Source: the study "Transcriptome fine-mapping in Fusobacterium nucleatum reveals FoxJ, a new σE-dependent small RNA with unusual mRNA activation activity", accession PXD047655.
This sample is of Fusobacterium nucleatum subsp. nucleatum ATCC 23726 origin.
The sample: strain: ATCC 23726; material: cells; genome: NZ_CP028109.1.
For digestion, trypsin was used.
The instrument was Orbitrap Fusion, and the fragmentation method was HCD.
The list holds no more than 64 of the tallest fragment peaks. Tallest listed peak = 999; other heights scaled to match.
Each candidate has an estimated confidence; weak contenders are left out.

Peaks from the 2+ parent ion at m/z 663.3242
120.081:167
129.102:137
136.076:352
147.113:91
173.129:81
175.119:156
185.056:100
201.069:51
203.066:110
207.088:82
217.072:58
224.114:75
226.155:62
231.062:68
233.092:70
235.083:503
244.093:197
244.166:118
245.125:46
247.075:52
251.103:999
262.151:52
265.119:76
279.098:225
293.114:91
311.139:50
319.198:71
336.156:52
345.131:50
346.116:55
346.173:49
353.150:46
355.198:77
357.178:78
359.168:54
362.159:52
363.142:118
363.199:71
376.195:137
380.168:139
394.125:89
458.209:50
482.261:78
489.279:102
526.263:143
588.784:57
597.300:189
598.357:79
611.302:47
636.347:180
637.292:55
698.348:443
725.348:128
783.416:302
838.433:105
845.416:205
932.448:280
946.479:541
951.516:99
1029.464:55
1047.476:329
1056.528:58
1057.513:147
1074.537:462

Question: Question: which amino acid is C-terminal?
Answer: Arginine [R].

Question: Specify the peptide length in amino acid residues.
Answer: Its length is 11 residues.

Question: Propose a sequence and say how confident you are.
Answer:
#1 NHQYFFIGGSR (99%)

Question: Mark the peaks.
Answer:
175.12,y1
262.15,y2
376.20,y4
489.28,y5
636.35,y6
783.42,y7
946.48,y8
1074.54,y9
380.17,b3
245.13,y2-17
359.17,y4-17
1056.53,y9-18
1057.51,y9-17
597.30,y10-18^2+
235.08,b2-17
362.16,b3-18
363.14,b3-17
932.45,b7-18
1047.48,b9-17
224.11,a2
311.14,int. YF
458.21,int. YFF
120.08,immonium F
136.08,immonium Y
Looks chimeric with: DYDSFTAYTSR, 2+, precursor 663.29. Ions: b2 279.10, y3 363.20, b3 394.13, y4 526.26, y6 698.35, y7 845.42